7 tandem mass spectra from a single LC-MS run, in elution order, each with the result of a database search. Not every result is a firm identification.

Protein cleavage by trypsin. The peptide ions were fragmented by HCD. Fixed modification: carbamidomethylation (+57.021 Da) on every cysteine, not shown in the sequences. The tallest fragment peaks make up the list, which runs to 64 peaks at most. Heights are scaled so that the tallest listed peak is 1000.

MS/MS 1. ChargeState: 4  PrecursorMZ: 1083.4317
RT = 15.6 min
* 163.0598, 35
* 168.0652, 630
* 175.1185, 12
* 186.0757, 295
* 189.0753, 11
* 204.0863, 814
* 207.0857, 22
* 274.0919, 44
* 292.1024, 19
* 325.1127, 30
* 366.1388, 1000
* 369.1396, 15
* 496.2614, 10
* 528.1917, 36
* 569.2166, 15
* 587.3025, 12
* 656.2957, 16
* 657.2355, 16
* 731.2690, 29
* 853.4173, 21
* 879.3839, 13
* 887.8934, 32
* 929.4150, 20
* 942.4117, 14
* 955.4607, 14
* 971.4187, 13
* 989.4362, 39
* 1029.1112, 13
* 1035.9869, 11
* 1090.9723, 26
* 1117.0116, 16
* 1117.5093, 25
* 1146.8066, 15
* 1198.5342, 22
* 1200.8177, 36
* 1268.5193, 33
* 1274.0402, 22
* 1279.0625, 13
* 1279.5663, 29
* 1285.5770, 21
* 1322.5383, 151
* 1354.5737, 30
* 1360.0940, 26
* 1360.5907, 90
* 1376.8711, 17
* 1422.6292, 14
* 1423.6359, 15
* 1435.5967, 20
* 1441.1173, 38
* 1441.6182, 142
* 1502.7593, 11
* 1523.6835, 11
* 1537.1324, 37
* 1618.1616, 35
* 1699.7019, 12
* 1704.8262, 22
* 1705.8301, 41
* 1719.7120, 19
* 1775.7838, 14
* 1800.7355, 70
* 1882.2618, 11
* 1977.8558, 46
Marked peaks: 175.1185 (y1 +R); 496.2614 (y4 +PSH); 656.2957 (y5 +C); 1285.5770 (y11); 1422.6292 (y12 +H); 1523.6835 (y13 +T); 168.0652 (oxonium HexNAc-2H2O); 186.0757 (oxonium HexNAc-H2O); 204.0863 (oxonium HexNAc); 366.1388 (oxonium HexHexNAc); 528.1917 (oxonium Hex2HexNAc); 887.8934 (Y0^2); 989.4362 (Y1^2); 1090.9723 (Y2^2); 1977.8558 (Y1); 1423.6359 (y12+i)
ID: NHTHGACLVECPSHR with an N-glycan of about 2556 Da, composition not settled - 90%
Neutral mass: 4329.698 Da

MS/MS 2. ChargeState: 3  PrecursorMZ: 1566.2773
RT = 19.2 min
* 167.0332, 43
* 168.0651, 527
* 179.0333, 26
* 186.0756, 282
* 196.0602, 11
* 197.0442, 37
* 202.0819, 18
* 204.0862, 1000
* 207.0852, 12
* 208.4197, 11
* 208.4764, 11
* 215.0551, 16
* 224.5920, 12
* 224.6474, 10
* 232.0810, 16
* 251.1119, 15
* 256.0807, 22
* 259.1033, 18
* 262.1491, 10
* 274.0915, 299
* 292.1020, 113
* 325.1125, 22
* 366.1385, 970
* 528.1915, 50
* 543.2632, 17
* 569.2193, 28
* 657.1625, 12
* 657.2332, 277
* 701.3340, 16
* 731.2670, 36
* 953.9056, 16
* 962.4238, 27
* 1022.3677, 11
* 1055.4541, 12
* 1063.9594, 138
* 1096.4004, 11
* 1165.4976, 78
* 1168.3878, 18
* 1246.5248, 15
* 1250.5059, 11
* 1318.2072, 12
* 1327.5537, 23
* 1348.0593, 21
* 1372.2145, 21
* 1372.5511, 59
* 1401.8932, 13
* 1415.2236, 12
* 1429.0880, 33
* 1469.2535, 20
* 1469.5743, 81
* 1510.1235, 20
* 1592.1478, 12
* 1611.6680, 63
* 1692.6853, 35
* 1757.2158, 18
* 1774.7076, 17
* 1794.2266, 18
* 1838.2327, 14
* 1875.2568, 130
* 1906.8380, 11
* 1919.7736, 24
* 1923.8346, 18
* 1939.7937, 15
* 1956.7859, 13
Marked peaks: 262.1491 (y2 +SR); 543.2632 (y5 +SGH); 701.3340 (y7 +SA); 202.0819 (b2 +NS); 259.1033 (b3 +G); 168.0651 (oxonium HexNAc-2H2O); 186.0756 (oxonium HexNAc-H2O); 204.0862 (oxonium HexNAc); 274.0915 (oxonium NeuAc-H2O); 292.1020 (oxonium NeuAc); 366.1385 (oxonium HexHexNAc); 528.1915 (oxonium Hex2HexNAc); 657.2332 (oxonium HexHexNAcNeuAc); 962.4238 (Y0^2); 1063.9594 (Y1^2); 1165.4976 (Y2^2); 1246.5248 (Y3^2); 1327.5537 (Y4^2); 1923.8346 (Y0)
ID: NSGLYTCQAN(HexNAc6Hex6NeuAc2)NSASGHSR - 90%
Precursor mass error: -0.6 ppm; Neutral mass: 4695.810 Da

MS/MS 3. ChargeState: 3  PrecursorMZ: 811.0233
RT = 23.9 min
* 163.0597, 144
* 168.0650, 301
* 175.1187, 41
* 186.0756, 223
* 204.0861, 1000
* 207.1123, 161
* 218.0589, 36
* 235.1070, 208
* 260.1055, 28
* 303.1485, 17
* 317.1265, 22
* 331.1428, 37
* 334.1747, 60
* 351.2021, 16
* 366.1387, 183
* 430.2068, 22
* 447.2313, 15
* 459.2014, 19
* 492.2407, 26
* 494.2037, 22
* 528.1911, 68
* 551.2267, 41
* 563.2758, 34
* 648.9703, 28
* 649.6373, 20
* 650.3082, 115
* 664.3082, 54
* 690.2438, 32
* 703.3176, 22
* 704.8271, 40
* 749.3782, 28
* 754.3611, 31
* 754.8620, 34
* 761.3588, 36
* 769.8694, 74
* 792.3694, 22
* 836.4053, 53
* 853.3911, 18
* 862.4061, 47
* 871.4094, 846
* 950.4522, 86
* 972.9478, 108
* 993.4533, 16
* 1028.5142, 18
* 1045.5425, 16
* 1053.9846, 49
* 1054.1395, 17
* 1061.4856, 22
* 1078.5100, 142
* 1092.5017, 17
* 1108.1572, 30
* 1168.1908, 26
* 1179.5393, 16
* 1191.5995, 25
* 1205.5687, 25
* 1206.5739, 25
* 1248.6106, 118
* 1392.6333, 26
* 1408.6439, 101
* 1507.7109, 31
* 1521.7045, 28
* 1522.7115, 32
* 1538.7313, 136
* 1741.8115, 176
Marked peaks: 175.1187 (y1 +R); 447.2313 (y4 +SAN); 1045.5425 (y10); 1205.5687 (y11 +C); 235.1070 (b2 +AY); 334.1747 (b3 +V); 494.2037 (b4 +C); 551.2267 (b5 +G); 664.3082 (b6 +I); 792.3694 (b7 +Q); 993.4533 (b9 +NS); 1092.5017 (b10 +V); 1179.5393 (b11 +S); 430.2068 (y4-NH3); 1028.5142 (y10-NH3); 207.1123 (a2); 168.0650 (oxonium HexNAc-2H2O); 186.0756 (oxonium HexNAc-H2O); 204.0861 (oxonium HexNAc); 366.1387 (oxonium HexHexNAc); 528.1911 (oxonium Hex2HexNAc); 648.9703 (Y2^3); 769.8694 (Y0^2); 871.4094 (Y1^2); 972.9478 (Y2^2); 1053.9846 (Y3^2); 1538.7313 (Y0); 1741.8115 (Y1); 218.0589 (int CG); 260.1055 (int VC); 317.1265 (int VCG); 331.1428 (int CGI); 459.2014 (int CGIQ); 1206.5739 (y11+i)
ID: AYVCGIQNSVSAN(HexNAc2Hex3)R - 90%
Precursor mass error: +0.1 ppm; Neutral mass: 2430.048 Da

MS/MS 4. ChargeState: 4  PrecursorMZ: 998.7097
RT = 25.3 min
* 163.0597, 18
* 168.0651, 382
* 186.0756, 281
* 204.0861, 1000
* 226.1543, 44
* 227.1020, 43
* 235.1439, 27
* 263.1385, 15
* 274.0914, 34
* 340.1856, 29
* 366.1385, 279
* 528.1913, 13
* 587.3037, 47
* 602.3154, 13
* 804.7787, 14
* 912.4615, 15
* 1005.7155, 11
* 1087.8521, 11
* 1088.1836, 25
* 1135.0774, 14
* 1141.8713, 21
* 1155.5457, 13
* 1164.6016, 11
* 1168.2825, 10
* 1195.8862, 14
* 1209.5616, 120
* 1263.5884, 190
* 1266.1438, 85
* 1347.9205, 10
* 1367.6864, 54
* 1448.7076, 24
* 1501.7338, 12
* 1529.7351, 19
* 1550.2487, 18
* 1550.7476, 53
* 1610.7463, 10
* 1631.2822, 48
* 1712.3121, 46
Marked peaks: 587.3037 (y5); 1501.7338 (y14); 263.1385 (b2 +VY); 602.3154 (b5 +PEL); 235.1439 (a2); 168.0651 (oxonium HexNAc-2H2O); 186.0756 (oxonium HexNAc-H2O); 204.0861 (oxonium HexNAc); 366.1385 (oxonium HexHexNAc); 528.1913 (oxonium Hex2HexNAc); 1164.6016 (Y0^2); 1266.1438 (Y1^2); 1367.6864 (Y2^2); 1448.7076 (Y3^2); 1529.7351 (Y4^2); 1610.7463 (Y5^2); 226.1543 (int PK); 227.1020 (int PE); 340.1856 (int PEL)
ID: VYPELPKPSISSN(HexNAc5Hex4)NSKPVEDK - 90%
Precursor mass error: +0.2 ppm; Neutral mass: 3990.810 Da

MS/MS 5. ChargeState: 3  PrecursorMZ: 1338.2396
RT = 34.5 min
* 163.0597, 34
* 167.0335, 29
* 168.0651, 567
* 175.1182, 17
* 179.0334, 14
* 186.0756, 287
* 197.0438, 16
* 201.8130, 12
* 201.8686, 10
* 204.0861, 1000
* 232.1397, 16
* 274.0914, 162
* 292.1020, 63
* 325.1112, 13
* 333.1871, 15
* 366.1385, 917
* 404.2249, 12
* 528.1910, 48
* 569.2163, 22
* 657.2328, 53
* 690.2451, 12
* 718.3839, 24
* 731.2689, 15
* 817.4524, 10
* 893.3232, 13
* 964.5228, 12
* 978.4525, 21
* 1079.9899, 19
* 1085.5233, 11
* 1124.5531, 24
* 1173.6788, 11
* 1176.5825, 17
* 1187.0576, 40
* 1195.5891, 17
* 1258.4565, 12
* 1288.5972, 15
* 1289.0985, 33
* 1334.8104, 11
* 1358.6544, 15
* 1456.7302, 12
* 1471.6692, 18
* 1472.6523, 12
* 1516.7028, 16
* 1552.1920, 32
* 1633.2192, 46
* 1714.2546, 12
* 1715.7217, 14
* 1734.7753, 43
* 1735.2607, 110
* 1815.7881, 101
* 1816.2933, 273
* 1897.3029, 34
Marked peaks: 175.1182 (y1 +R); 232.1397 (y2 +G); 333.1871 (y3 +T); 404.2249 (y4 +A); 718.3839 (y7 +SNL); 817.4524 (y8 +V); 964.5228 (y9 +F); 1124.5531 (y10 +C); 1195.5891 (y11 +A); 1358.6544 (y12 +Y); 1516.7028 (y14 +GT); 978.4525 (y18^2); 168.0651 (oxonium HexNAc-2H2O); 186.0756 (oxonium HexNAc-H2O); 204.0861 (oxonium HexNAc); 274.0914 (oxonium NeuAc-H2O); 292.1020 (oxonium NeuAc); 366.1385 (oxonium HexHexNAc); 528.1910 (oxonium Hex2HexNAc); 657.2328 (oxonium HexHexNAcNeuAc); 1085.5233 (Y0^2); 1187.0576 (Y1^2); 1288.5972 (Y2^2); 1289.0985 (Y2^2+i)
ID: ITPNNNGTYACFVSNLATGR plus an N-glycan near 1841 Da; its composition is open, taking the precursor as the M+2 isotope peak - 90%
Neutral mass: 4011.697 Da

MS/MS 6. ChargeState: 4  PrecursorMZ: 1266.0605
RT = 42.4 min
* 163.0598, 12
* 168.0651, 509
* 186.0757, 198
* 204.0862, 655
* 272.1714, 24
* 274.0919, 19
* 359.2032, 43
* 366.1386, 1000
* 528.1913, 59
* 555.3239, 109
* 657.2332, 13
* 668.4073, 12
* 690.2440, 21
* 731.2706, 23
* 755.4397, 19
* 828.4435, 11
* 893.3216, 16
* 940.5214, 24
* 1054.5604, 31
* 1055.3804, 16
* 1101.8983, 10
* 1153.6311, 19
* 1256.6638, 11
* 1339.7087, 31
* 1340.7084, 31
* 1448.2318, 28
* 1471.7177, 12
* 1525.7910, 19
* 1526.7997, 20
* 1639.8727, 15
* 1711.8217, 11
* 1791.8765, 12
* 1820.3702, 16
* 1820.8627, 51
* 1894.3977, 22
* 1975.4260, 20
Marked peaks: no ion series assigned
ID: unassigned
Neutral mass: 5060.213 Da

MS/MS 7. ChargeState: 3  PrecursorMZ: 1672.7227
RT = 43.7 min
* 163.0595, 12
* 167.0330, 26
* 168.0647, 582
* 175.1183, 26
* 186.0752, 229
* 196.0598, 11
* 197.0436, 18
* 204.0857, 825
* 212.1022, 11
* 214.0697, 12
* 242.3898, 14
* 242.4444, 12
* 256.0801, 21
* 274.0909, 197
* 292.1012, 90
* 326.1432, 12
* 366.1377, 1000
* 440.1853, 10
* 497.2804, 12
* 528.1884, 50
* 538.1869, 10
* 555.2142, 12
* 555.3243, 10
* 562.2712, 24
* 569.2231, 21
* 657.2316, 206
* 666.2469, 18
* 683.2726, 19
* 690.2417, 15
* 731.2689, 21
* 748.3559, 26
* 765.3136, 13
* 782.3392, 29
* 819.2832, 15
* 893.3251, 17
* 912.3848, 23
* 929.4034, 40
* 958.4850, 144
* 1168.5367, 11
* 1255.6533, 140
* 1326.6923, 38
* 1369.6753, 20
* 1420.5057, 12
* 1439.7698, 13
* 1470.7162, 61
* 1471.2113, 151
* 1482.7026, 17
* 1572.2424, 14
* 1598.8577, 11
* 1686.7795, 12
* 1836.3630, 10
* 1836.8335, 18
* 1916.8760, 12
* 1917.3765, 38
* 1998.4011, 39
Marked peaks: 175.1183 (y1 +R); 562.2712 (y5); 748.3559 (y6 +W); 958.4850 (y8 +PI); 1255.6533 (y11 +PSI); 1326.6923 (y12 +A); 1439.7698 (y13 +L); 212.1022 (b2 +NP); 326.1432 (b3 +N); 440.1853 (b4 +N); 555.2142 (b5 +D); 683.2726 (b6 +Q); 782.3392 (b7 +V); 929.4034 (b8 +F); 1482.7026 (b14); 538.1869 (b5-NH3); 666.2469 (b6-NH3); 765.3136 (b7-NH3); 912.3848 (b8-NH3); 168.0647 (oxonium HexNAc-2H2O); 186.0752 (oxonium HexNAc-H2O); 204.0857 (oxonium HexNAc); 274.0909 (oxonium NeuAc-H2O); 292.1012 (oxonium NeuAc); 366.1377 (oxonium HexHexNAc); 528.1884 (oxonium Hex2HexNAc); 657.2316 (oxonium HexHexNAcNeuAc); 1470.7162 (Y1^2); 1572.2424 (Y2^2); 1471.2113 (Y1^2+i)
ID: NPNNDQVFPN(HexNAc5Hex6NeuAc1)GTLAPSIPIWGGSWR - 90%
Precursor mass error: -0.8 ppm; Neutral mass: 5015.146 Da